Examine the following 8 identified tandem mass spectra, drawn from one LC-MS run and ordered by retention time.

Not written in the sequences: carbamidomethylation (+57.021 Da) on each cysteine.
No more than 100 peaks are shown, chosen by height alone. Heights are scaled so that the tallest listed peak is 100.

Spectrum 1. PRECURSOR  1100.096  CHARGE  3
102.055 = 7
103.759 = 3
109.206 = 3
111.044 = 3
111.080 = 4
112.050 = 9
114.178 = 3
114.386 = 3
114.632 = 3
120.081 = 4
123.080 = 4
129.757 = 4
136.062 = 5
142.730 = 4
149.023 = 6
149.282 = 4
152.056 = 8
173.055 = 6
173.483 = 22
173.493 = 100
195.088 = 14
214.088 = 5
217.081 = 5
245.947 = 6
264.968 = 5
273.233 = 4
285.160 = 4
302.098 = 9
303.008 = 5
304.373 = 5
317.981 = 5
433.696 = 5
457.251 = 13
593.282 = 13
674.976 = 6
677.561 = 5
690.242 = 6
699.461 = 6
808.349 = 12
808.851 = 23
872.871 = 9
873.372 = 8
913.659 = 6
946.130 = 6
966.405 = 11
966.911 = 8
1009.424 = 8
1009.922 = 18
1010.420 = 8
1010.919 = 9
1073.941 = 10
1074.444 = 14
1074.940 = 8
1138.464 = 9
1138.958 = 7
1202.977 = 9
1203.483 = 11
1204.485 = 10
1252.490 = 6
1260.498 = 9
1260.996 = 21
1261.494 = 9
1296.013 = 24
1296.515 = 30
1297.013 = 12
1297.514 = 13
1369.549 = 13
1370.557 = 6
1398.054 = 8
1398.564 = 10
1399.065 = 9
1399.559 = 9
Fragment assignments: y5 at 457.251; y11²⁺ at 593.282; y15²⁺ at 808.349; y16²⁺ +E at 872.871; y19²⁺ +SGE at 1009.424; y20²⁺ +E at 1073.941; y21²⁺ +E at 1138.464; y22²⁺ +E at 1202.977; y23²⁺ +D at 1260.498; y24²⁺ +A at 1296.013; y25²⁺ +F at 1369.549; y26²⁺ +G at 1398.054; b2 +DG at 173.055; b3 +E at 302.098; b7-H2O at 690.242; imm E at 102.055; imm F at 120.081; y15²⁺+i at 808.851; y16²⁺+i at 873.372; y19²⁺+i at 1009.922; y19²⁺+2i at 1010.420; y19²⁺+3i at 1010.919; y20²⁺+i at 1074.444; y20²⁺+2i at 1074.940; y21²⁺+i at 1138.958; y22²⁺+i at 1203.483; y23²⁺+i at 1260.996; y23²⁺+2i at 1261.494; y24²⁺+i at 1296.515; y24²⁺+2i at 1297.013; y24²⁺+3i at 1297.514; y26²⁺+i at 1398.564; y26²⁺+2i at 1399.065; y26²⁺+3i at 1399.559
Likeliest peptide: DGESDGFADEEESGEEGEEDQEEGREPGAGR (confidence 90%)
PTMs: none
Molecular formula: C128H188N38O65
Intensity explained: 55%
Protein: Nestin (NES, P48681)

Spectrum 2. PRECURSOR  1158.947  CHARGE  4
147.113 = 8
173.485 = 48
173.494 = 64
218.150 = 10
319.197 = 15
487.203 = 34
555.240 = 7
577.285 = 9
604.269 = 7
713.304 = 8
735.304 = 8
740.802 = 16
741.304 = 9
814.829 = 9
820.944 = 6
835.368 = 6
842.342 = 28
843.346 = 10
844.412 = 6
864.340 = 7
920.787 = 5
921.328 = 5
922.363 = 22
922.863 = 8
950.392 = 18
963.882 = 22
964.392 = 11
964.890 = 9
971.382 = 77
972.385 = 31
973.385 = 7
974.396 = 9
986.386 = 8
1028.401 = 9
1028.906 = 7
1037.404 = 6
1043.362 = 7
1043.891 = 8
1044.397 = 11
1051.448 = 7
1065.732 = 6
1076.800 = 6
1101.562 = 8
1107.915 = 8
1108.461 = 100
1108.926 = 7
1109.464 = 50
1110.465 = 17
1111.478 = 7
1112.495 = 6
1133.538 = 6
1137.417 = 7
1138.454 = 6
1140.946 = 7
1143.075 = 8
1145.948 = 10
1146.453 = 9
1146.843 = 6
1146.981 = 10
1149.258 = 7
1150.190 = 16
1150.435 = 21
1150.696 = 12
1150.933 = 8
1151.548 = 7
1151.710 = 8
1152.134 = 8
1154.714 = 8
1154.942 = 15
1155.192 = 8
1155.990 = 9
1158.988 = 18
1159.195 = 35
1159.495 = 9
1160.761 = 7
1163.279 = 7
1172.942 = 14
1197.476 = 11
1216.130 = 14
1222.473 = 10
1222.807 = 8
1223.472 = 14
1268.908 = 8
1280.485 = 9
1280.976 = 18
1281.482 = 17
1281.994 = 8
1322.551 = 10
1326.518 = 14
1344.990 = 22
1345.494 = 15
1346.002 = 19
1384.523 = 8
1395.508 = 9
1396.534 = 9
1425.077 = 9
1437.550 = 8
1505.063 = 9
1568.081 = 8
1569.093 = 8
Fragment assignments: y1 +K at 147.113; y2 +A at 218.150; y3 +T at 319.197; y5 +EE at 577.285; y7 +EE at 835.368; y8 +D at 950.392; y9 +T at 1051.448; y10 +G at 1108.461; y11²⁺ +V at 604.269; y12 +D at 1322.551; y13²⁺ +M(+15.99) at 735.304; y15²⁺ +EE at 864.340; y17²⁺ +ED at 986.386; y18²⁺ +D at 1043.891; y19²⁺ +Q at 1107.915; y22²⁺ +DTE at 1280.485; y23²⁺ +E at 1344.990; y24²⁺ +T at 1395.508; y27²⁺ +EDT at 1568.081; b4 at 487.203; b6 +PE at 713.304; b7 +E at 842.342; b8 +E at 971.382; b10 +PE at 1197.476; b11 +E at 1326.518; y25-NH3²⁺ at 1437.550; b7+i at 843.346; b8+i at 972.385; b8+2i at 973.385; y18²⁺+i at 1044.397; y10+i at 1109.464; y10+2i at 1110.465; y10+3i at 1111.478; y22²⁺+i at 1280.976; y22²⁺+2i at 1281.482; y22²⁺+3i at 1281.994; y23²⁺+i at 1345.494; y23²⁺+2i at 1346.002
Likeliest peptide: VEEEPEEEPEETAEDTTEDTEQDEDEEM(+15.99)DVGTDEEEETAK (confidence 99%)
PTMs: oxidation on M28
Molecular formula: C182H274N42O97S
Intensity explained: 49%
Protein: Endoplasmin (HSP90B1, P14625)

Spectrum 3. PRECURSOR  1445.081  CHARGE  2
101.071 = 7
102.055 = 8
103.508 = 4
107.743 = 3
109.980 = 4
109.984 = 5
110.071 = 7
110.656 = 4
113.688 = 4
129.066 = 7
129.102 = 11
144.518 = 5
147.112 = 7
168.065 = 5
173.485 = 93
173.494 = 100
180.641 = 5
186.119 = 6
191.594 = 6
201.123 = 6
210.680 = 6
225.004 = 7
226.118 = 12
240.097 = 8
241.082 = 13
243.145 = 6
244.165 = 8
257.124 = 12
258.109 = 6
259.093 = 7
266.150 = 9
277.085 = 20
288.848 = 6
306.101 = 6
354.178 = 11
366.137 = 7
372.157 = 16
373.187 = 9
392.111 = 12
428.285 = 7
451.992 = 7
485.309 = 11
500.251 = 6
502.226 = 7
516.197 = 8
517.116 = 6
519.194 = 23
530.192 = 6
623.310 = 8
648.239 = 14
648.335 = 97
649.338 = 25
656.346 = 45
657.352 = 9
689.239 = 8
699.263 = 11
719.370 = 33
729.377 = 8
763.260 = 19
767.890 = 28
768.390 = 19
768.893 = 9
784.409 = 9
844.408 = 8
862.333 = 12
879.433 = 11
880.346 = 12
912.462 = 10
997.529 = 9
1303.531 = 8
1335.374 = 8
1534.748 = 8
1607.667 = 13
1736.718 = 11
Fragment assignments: y1 +K at 147.112; y5 at 648.335; y6 +A at 719.370; y13 at 1607.667; y14 +E at 1736.718; b2 +EM(+15.99) at 277.085; b7 at 880.346; y1-H2O at 129.102; b3-H2O at 372.157; b4-H2O at 519.194; b5-H2O at 648.239; b6-H2O at 763.260; b7-H2O at 862.333; a1 at 102.055; internal PFQ at 373.187; internal M(+15.99)ED at 392.111; internal PFQE at 502.226; internal EEEQ at 516.197; imm Q at 101.071; y5+i at 649.338
Likeliest peptide: EM(+15.99)LM(+15.99)EDVGSEEEQEEEDEAPFQEK (confidence 90%)
PTMs: oxidation on M2 and oxidation on M4
Molecular formula: C117H177N27O54S2
Intensity explained: 36%
Protein: Nuclear ubiquitous casein and cyclin-dependent kinase substrate 1 (NUCKS1, Q9H1E3)

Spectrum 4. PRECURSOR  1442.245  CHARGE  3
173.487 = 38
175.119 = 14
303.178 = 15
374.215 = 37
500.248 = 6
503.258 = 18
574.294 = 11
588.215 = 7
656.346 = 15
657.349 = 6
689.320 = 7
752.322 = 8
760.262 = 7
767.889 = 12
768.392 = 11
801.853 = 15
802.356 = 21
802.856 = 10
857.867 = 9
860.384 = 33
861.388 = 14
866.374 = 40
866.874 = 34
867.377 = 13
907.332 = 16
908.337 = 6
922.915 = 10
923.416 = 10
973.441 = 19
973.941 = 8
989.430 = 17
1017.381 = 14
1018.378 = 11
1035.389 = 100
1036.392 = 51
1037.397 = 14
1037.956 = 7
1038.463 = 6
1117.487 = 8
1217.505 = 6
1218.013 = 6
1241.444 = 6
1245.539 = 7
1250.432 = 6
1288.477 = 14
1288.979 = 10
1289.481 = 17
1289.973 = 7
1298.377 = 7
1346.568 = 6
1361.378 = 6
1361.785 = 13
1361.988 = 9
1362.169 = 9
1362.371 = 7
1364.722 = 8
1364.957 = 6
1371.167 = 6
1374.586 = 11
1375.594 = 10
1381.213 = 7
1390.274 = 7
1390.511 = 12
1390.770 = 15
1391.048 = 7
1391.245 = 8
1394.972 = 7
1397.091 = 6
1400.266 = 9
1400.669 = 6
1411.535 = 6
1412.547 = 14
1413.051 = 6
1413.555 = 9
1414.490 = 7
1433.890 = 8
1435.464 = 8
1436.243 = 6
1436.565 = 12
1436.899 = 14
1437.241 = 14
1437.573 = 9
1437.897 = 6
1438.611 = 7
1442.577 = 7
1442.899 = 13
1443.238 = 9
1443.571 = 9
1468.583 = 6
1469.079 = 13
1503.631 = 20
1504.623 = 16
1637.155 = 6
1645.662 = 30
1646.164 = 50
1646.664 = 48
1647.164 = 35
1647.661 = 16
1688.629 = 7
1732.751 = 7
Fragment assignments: y1 +R at 175.119; y2 +Q at 303.178; y3 +A at 374.215; y4 +E at 503.258; y5 +A at 574.294; y6 +D at 689.320; y8 +GN at 860.384; y9 +E at 989.430; y10 +Q at 1117.487; y11 +Q at 1245.539; y12 +E at 1374.586; y13 +E at 1503.631; y13²⁺ at 752.322; y14²⁺ +V at 801.853; y15²⁺ +E at 866.374; y16²⁺ +I at 922.915; y17²⁺ +T at 973.441; y18²⁺ +E at 1037.956; y21²⁺ +DDE at 1217.505; y25²⁺ at 1468.583; y28²⁺ +PQE at 1645.662; b5 at 588.215; b7 +GD at 760.262; b8 +F at 907.332; b9 +Q at 1035.389; y15-NH3²⁺ at 857.867; y28-NH3²⁺ at 1637.155; b9-H2O at 1017.381; precursor-H2O³⁺ at 1436.243; y14²⁺+i at 802.356; y14²⁺+2i at 802.856; y8+i at 861.388; y15²⁺+i at 866.874; y15²⁺+2i at 867.377; b8+i at 908.337; y16²⁺+i at 923.416; y17²⁺+i at 973.941; b9-H2O+i at 1018.378; b9+i at 1036.392; b9+2i at 1037.397; y18²⁺+i at 1038.463; y21²⁺+i at 1218.013; y12+i at 1375.594; precursor-H2O³⁺+i at 1436.565; precursor-H2O³⁺+2i at 1436.899; precursor-H2O³⁺+3i at 1437.241; y25²⁺+i at 1469.079; y13+i at 1504.623; y28²⁺+i at 1646.164; y28²⁺+2i at 1646.664; y28²⁺+3i at 1647.164
Likeliest peptide: LDDEDGDFQPQEDEEEDDEETIEVEEQQEGNDAEAQR (confidence 99%)
PTMs: none
Molecular formula: C172H254N46O85
Intensity explained: 67%
Protein: Helicase SRCAP (SRCAP, Q6ZRS2)

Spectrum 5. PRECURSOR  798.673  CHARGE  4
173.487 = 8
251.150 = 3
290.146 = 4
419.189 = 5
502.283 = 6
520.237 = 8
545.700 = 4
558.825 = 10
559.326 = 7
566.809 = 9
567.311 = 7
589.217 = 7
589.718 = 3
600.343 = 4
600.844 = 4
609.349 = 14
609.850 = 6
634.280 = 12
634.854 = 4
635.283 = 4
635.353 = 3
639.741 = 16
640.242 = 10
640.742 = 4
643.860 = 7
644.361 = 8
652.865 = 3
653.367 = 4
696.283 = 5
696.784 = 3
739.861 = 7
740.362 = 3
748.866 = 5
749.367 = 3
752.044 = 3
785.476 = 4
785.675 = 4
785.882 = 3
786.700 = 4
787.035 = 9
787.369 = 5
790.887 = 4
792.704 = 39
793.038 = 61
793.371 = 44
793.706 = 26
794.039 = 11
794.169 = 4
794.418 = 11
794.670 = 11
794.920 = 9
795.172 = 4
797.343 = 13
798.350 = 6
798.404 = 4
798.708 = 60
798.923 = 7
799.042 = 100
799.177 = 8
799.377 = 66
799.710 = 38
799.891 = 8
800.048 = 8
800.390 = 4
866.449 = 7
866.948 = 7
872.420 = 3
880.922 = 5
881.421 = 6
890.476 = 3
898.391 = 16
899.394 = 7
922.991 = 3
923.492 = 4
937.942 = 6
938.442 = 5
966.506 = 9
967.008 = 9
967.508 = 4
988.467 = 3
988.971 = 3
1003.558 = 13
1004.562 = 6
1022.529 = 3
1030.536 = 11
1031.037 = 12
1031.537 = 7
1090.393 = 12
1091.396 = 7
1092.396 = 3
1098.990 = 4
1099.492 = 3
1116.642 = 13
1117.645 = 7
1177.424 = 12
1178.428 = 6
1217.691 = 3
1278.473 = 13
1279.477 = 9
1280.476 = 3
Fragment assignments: y10 at 1116.642; y10²⁺ at 558.825; y16²⁺ at 866.449; y17²⁺ +L at 922.991; y18²⁺ +S at 966.506; y19²⁺ +Q at 1030.536; b2 +HI at 251.150; b11²⁺ at 566.809; precursor-H2O⁴⁺ at 794.169; precursor-NH3⁴⁺ at 794.418; y10²⁺+i at 559.326; b11²⁺+i at 567.311; precursor-NH3⁴⁺+i at 794.670; precursor-NH3⁴⁺+2i at 794.920; precursor-NH3⁴⁺+3i at 795.172; y16²⁺+i at 866.948; y17²⁺+i at 923.492; y18²⁺+i at 967.008; y18²⁺+2i at 967.508; y19²⁺+i at 1031.037; y19²⁺+2i at 1031.537; y10+i at 1117.645
Likeliest peptide: HIPVVTQGSNVQSLTQDDGVAKLSINTQNK (confidence 90%)
PTMs: none
Molecular formula: C135H227N41O48
Intensity explained: 16%
Protein: Complement C3 (C3, Q2UVX4)

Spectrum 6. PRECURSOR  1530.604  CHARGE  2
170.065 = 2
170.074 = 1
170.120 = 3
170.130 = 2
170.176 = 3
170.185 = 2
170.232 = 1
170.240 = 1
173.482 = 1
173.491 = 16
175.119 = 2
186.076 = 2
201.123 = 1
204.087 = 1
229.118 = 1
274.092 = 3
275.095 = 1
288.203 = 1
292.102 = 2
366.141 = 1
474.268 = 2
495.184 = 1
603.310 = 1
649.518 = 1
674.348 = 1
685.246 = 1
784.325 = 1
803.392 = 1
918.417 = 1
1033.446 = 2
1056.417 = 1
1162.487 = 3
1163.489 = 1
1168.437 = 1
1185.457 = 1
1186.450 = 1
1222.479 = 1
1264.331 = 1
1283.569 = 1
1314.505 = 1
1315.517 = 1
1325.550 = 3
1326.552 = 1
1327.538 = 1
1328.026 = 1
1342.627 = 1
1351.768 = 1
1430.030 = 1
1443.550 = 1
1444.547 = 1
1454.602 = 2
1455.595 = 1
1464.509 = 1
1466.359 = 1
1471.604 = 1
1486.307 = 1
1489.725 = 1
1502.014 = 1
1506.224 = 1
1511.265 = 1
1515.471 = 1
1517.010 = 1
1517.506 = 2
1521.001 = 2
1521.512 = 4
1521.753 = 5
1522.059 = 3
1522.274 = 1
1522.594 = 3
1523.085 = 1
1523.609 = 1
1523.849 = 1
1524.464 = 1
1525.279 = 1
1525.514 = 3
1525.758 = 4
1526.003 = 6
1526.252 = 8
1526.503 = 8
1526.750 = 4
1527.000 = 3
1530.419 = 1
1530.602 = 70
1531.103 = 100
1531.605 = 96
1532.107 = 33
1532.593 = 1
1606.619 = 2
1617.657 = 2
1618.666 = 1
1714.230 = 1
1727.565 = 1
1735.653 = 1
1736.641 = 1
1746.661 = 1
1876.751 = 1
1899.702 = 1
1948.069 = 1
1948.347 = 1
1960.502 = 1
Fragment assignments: y1 +R at 175.119; y2 +I at 288.203; y4 +GE at 474.268; y5 +E at 603.310; y6 +A at 674.348; y7 +E at 803.392; y8 +D at 918.417; y9 +D at 1033.446; y10 +E at 1162.487; y11 +Y at 1325.550; y12 +E at 1454.602; y13 +Y at 1617.657; y21²⁺ at 1327.538; b5 at 685.246; b8 +EEL at 1056.417; b9 +E at 1185.457; b10 +E at 1314.505; b11 +E at 1443.550; b12 +Y at 1606.619; b13 +E at 1735.653; b9-NH3 at 1168.437; precursor²⁺ at 1530.602; y10+i at 1163.489; b9+i at 1186.450; b10+i at 1315.517; y11+i at 1326.552; b11+i at 1444.547; y12+i at 1455.595; precursor²⁺+i at 1531.103; precursor²⁺+2i at 1531.605; precursor²⁺+3i at 1532.107; y13+i at 1618.666; b13+i at 1736.641
Likeliest peptide: YNEYDEELEEEYEYEDDEAEGEIR (confidence 99%)
PTMs: none
Molecular formula: C130H178N28O58
Intensity explained: 73%
Protein: Transcription elongation factor SPT6 (SUPT6H, Q7KZ85)

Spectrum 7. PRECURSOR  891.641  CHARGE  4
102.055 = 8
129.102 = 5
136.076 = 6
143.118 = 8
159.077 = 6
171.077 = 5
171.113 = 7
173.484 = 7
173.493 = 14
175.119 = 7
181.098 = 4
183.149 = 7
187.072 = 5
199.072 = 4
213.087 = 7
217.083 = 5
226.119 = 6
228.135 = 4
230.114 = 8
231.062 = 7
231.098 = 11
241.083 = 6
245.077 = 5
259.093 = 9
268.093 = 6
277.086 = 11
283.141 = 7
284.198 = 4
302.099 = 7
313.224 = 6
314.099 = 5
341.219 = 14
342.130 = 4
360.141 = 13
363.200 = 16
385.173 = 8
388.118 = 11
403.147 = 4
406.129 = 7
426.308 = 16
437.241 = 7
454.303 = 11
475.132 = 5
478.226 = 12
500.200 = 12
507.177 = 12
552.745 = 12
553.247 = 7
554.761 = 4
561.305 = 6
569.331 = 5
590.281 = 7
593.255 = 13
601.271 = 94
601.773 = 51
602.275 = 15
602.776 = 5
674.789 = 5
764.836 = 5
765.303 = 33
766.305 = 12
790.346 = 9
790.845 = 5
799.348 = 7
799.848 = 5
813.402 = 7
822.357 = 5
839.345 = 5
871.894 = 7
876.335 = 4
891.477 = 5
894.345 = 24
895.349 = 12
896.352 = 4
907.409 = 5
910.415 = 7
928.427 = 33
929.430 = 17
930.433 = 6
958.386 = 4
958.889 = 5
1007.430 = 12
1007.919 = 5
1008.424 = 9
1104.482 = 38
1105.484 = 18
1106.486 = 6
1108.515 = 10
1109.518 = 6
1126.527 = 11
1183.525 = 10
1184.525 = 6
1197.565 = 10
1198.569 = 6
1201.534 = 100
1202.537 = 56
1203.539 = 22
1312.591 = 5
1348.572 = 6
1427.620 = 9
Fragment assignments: y1 +R at 175.119; y3 +TS at 363.200; y4 +D at 478.226; y5 +D at 593.255; y7 +GD at 765.303; y8 +E at 894.345; y9 +L at 1007.430; y10 +P at 1104.482; y10²⁺ at 552.745; y11 +P at 1201.534; y11²⁺ at 601.271; y12 +M(+15.99) at 1348.572; y12²⁺ at 674.789; b2 +LG at 171.113; b3 +L at 284.198; b4 +G at 341.219; b5 +I at 454.303; b6 +D at 569.331; b8 +ED at 813.402; b9 +D at 928.427; b11 +PT at 1126.527; b12 +A at 1197.565; b13 +D at 1312.591; b14 +D at 1427.620; y8-H2O at 876.335; y11-H2O at 1183.525; b9-H2O at 910.415; b11-H2O at 1108.515; a2 at 143.118; a4 at 313.224; a5 at 426.308; internal SA at 159.077; internal AD at 187.072; internal DT-H2O at 199.072; internal DP at 213.087; internal DT at 217.083; internal GLG at 228.135; internal SAA at 230.114; internal DD at 231.062; internal TE at 231.098; internal EE-H2O at 241.083; internal DE at 245.077; internal EE at 259.093; internal EM(+15.99) at 277.086; internal ADD at 302.099; internal TEE-H2O at 342.130; internal TEE at 360.141; internal DPTA at 385.173; internal EEM(+15.99)-H2O at 388.118; internal TADD at 403.147; internal EEM(+15.99) at 406.129; internal PPLE at 437.241; internal DEDD at 475.132; internal PTADD at 500.200; internal TEEM(+15.99) at 507.177; imm E at 102.055; y10²⁺+i at 553.247; y11²⁺+i at 601.773; y11²⁺+2i at 602.275; y11²⁺+3i at 602.776; y7+i at 766.305; y8+i at 895.349; y8+2i at 896.352; b9+i at 929.430; b9+2i at 930.433; y9+i at 1008.424; y10+i at 1105.484; y10+2i at 1106.486; b11-H2O+i at 1109.518; y11-H2O+i at 1184.525; b12+i at 1198.569; y11+i at 1202.537; y11+2i at 1203.539
Likeliest peptide: LGLGIDEDDPTADDTSAAVTEEM(+15.99)PPLEGDDDTSR (confidence 99%)
PTMs: oxidation on M23
Molecular formula: C144H227N37O66S
Intensity explained: 86%
Protein: Heat shock protein HSP 90-alpha (HSP90AA1, P07900)

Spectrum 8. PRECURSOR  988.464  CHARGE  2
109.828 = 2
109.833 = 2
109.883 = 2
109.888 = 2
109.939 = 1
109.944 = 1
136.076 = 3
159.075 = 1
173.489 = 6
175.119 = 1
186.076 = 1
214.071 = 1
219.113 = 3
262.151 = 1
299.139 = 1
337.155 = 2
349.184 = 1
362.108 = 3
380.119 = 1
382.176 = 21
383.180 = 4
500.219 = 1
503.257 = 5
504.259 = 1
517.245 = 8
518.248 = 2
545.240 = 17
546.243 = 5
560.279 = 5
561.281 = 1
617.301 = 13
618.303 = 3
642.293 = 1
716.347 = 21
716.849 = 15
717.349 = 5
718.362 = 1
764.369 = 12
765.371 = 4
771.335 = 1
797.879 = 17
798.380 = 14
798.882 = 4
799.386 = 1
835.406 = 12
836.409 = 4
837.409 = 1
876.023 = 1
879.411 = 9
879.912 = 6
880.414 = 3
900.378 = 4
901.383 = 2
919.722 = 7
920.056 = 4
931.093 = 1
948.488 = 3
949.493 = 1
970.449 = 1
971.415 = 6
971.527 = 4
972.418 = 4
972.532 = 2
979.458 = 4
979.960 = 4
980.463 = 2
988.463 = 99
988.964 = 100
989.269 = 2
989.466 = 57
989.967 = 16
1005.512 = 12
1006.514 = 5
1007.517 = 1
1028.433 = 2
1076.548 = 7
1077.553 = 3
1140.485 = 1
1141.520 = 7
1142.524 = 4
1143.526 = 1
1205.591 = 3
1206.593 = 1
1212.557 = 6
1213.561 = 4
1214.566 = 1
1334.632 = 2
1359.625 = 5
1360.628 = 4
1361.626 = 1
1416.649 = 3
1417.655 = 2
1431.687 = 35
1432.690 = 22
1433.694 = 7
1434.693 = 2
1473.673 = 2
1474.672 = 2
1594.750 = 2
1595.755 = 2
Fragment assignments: y1 +R at 175.119; y2 +S at 262.151; y3 +S at 349.184; y5 +PG at 503.257; y6 +G at 560.279; y7 +G at 617.301; y8 +F at 764.369; y9 +A at 835.406; y10 +L at 948.488; y11 +G at 1005.512; y12 +A at 1076.548; y13 +E at 1205.591; y14 +E at 1334.632; y15 +P at 1431.687; y15²⁺ at 716.347; y16 +Y at 1594.750; y16²⁺ at 797.879; y17²⁺ +Y at 879.411; b2 +AF at 219.113; b3 +Y at 382.176; b4 +Y at 545.240; b5 +P at 642.293; b6 +E at 771.335; b7 +E at 900.378; b8 +A at 971.415; b9 +G at 1028.433; b10 +L at 1141.520; b11 +A at 1212.557; b12 +F at 1359.625; b13 +G at 1416.649; b14 +G at 1473.673; a4 at 517.245; precursor-H2O²⁺ at 979.458; precursor²⁺ at 988.463; imm Y at 136.076; b3+i at 383.180; y5+i at 504.259; a4+i at 518.248; b4+i at 546.243; y6+i at 561.281; y7+i at 618.303; y15²⁺+i at 716.849; y15²⁺+2i at 717.349; y8+i at 765.371; y16²⁺+i at 798.380; y16²⁺+2i at 798.882; y16²⁺+3i at 799.386; y9+i at 836.409; y9+2i at 837.409; y17²⁺+i at 879.912; y17²⁺+2i at 880.414; b7+i at 901.383; y10+i at 949.493; b8+i at 972.418; precursor-H2O²⁺+i at 979.960; precursor-H2O²⁺+2i at 980.463; precursor²⁺+i at 988.964; precursor²⁺+2i at 989.466; precursor²⁺+3i at 989.967; y11+i at 1006.514; y11+2i at 1007.517; y12+i at 1077.553; b10+i at 1142.524; b10+2i at 1143.526; y13+i at 1206.593; b11+i at 1213.561; b11+2i at 1214.566; b12+i at 1360.628; b12+2i at 1361.626; b13+i at 1417.655; y15+i at 1432.690; y15+2i at 1433.694; y15+3i at 1434.693; b14+i at 1474.672; y16+i at 1595.755
Likeliest peptide: AFYYPEEAGLAFGGPGSSR (confidence 99%)
PTMs: none
Molecular formula: C91H126N22O28
Intensity explained: 93%
Protein: Dopamine beta-hydroxylase (DBH, P09172)

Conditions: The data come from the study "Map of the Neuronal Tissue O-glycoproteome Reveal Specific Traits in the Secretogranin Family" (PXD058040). The sample was sourced from Homo sapiens. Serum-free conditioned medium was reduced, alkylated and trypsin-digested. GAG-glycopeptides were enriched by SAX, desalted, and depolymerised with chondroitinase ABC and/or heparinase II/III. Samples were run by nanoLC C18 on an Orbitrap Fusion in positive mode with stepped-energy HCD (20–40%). Sample details: strain: SH-SY5Y; material: conditioned culture medium (secretome); genotype: wild type; medium: serum-free RPMI. Enzymatic digestion was performed using trypsin. Measured on Orbitrap Fusion (HCD).